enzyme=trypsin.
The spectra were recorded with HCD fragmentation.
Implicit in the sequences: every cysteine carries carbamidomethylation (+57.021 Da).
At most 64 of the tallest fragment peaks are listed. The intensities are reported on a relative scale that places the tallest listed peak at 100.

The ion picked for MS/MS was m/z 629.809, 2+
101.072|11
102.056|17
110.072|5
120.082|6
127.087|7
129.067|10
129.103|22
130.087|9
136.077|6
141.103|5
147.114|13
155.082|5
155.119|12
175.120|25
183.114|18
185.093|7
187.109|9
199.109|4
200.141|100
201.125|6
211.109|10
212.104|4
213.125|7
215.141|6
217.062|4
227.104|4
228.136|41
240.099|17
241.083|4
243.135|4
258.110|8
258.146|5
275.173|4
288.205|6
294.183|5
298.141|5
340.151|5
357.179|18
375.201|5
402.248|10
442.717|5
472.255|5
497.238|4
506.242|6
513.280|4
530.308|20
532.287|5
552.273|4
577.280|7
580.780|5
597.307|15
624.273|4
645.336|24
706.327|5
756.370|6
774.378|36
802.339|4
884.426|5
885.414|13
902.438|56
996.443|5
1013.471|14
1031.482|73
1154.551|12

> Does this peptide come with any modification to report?
Yes, it bears deamidation on N6.

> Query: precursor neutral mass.
1257.603 Da. Working: subtract the proton mass 1.00728 from the m/z, then multiply by 2.

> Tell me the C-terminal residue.
R, that is, arginine.

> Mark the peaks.
* 175.120 = y1
* 288.205 = y2
* 402.248 = y3
* 530.308 = y4
* 645.336 = y5
* 774.378 = y6
* 902.438 = y7
* 1031.482 = y8
* 228.136 = b2
* 357.179 = b3
* 513.280 = y4-NH3
* 756.370 = y6-H2O
* 884.426 = y7-H2O
* 885.414 = y7-NH3
* 442.717 = y7-H2O++
* 1013.471 = y8-H2O
* 211.109 = b2-NH3
* 340.151 = b3-NH3
* 200.141 = a2
* 215.141 = internal LE-CO
* 240.099 = internal EQ-H2O
* 243.135 = internal LE
* 258.110 = internal EQ
* 101.072 = Q immonium
* 102.056 = E immonium

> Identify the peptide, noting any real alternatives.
{"NLEQEN(+0.98)QNLR": "high, 99%"}